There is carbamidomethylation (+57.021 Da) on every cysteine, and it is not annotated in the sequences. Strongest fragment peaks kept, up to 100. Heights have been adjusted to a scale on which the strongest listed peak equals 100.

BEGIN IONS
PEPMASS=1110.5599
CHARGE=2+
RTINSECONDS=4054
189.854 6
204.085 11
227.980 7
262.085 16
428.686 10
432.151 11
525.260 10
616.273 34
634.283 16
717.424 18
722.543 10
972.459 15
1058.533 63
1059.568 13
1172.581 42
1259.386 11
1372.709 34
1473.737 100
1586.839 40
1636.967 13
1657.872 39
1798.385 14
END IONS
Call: TCTSLAITTVNPEDKSQLNK
Match probability: 90%
Mods: only the fixed ones
Calculated monoisotopic mass: 2219.1104 Da
Mass error: -2.3 ppm
Cleavages seen: 8 of 19
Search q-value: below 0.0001
From protein: 60S ribosomal protein L7a (MEDL_62980, A0A8S3V1V0)
Species: Mytilus edulis
Measured neutral mass: 2219.105 Da
Explained peaks: {"y13": 1473.737, "y9": 1058.533, "y10": 1172.581, "y14": 1586.839, "y15": 1657.872, "b6-H2O": 616.273, "y12": 1372.709, "y6": 717.424, "b2": 262.085, "b6": 634.283, "b4-H2O": 432.151}

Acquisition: Sample source (organism): Mytilus edulis. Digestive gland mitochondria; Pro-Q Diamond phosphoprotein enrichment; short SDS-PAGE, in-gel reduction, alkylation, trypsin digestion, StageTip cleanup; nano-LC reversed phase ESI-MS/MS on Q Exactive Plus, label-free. Sample details: material: digestive gland mitochondria; extract: phosphoprotein enrichment; treatment: normoxic control. The proteins had been digested by trypsin.